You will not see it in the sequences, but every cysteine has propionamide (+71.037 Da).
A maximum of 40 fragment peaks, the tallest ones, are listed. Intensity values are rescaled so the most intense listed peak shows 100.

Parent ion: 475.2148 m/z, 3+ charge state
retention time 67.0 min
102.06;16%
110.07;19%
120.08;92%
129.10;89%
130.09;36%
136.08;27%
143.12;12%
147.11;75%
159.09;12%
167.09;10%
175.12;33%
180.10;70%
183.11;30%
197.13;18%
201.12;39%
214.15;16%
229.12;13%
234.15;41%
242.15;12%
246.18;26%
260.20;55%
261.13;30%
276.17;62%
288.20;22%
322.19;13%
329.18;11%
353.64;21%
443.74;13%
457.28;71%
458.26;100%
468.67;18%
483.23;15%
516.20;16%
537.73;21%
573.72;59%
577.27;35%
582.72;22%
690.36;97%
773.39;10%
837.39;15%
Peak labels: 147.11 -> y1 +K, 260.20 -> y2 +I, 483.23 -> y9++, 229.12 -> b2 +EV, 129.10 -> y1-H2O, 130.09 -> y1-NH3, 102.06 -> a1, 201.12 -> a2
Best hit: EVDDLGPEVGDIK with a calcium ion in place of two protons (+37.947 Da) (unlocalised) (40%)

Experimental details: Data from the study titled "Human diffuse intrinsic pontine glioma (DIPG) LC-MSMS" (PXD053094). This one is from Homo sapiens. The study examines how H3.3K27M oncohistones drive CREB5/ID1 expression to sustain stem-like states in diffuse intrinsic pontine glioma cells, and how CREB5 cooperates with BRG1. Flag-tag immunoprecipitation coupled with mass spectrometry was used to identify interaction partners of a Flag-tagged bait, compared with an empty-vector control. The sample: material: anti-Flag immunoprecipitate from whole-cell lysate; extract: Flag affinity pull-down, SDS-PAGE gel bands. The protein sample was treated with trypsin for digestion. The measurements used Q Exactive HF as the mass spectrometer and HCD for fragmentation.